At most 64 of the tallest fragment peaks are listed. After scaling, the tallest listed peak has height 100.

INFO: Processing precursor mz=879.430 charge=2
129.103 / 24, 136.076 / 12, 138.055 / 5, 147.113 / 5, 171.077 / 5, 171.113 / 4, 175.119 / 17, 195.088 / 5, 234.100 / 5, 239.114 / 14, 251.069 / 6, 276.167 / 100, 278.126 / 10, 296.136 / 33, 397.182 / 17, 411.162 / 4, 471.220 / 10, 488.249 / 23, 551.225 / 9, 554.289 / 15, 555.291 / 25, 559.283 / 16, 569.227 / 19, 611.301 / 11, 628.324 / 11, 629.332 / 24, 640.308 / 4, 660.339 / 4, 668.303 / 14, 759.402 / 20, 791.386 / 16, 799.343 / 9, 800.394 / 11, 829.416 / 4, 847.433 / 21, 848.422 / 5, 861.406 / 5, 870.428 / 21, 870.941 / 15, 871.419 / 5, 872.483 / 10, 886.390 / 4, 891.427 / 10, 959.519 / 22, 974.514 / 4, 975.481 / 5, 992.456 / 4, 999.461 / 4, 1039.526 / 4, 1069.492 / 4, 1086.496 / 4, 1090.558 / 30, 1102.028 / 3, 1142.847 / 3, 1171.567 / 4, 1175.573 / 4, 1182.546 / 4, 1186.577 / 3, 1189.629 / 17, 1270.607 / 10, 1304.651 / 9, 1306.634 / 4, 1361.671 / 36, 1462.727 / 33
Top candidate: TGHTGDVMSLSLAPDTR
Conf.: secure, 99%
Also possible: none
Modified residues: none | Chemical formula: C72H120N22O27S | Observed mass: 1756.845 Da
Explained peaks:
129.103 / 24 [n/a], 136.076 / 12 [n/a], 138.055 / 5 [n/a], 147.113 / 5 [n/a], 171.077 / 5 [n/a], 171.113 / 4 [n/a], 175.119 / 17 [y1], 195.088 / 5 [internal GH], 234.100 / 5 [n/a], 239.114 / 14 [internal HT], 251.069 / 6 [n/a], 276.167 / 100 [y2], 278.126 / 10 [b3-H2O], 296.136 / 33 [b3], 397.182 / 17 [b4], 411.162 / 4 [internal HTGD], 471.220 / 10 [y4-NH3], 488.249 / 23 [y4], 551.225 / 9 [b6-H2O], 554.289 / 15 [n/a], 555.291 / 25 [n/a], 559.283 / 16 [y5], 569.227 / 19 [b6], 611.301 / 11 [n/a], 628.324 / 11 [n/a], 629.332 / 24 [n/a], 640.308 / 4 [a7], 660.339 / 4 [n/a], 668.303 / 14 [b7], 759.402 / 20 [y7], 791.386 / 16 [y15-H2O²⁺], 799.343 / 9 [b8], 800.394 / 11 [y15²⁺], 829.416 / 4 [n/a], 847.433 / 21 [n/a], 848.422 / 5 [n/a], 861.406 / 5 [n/a], 870.428 / 21 [prec-H2O²⁺], 870.941 / 15 [n/a], 871.419 / 5 [n/a], 872.483 / 10 [y8], 886.390 / 4 [n/a], 891.427 / 10 [n/a], 959.519 / 22 [y9], 974.514 / 4 [n/a], 975.481 / 5 [n/a], 992.456 / 4 [n/a], 999.461 / 4 [b10], 1039.526 / 4 [n/a], 1069.492 / 4 [n/a], 1086.496 / 4 [b11], 1090.558 / 30 [y10], 1102.028 / 3 [n/a], 1142.847 / 3 [n/a], 1171.567 / 4 [n/a], 1175.573 / 4 [n/a], 1182.546 / 4 [n/a], 1186.577 / 3 [n/a], 1189.629 / 17 [y11], 1270.607 / 10 [b13], 1304.651 / 9 [y12], 1306.634 / 4 [n/a], 1361.671 / 36 [y13], 1462.727 / 33 [y14]

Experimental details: The sample is from Homo sapiens. Sample details: material: colon mucosa biopsy (sigmoid); clinical group: ulcerative colitis (non-inflamed tissue); method: nanoLC C18, Q Exactive Plus, positive DDA, label-free. Fragmented by HCD.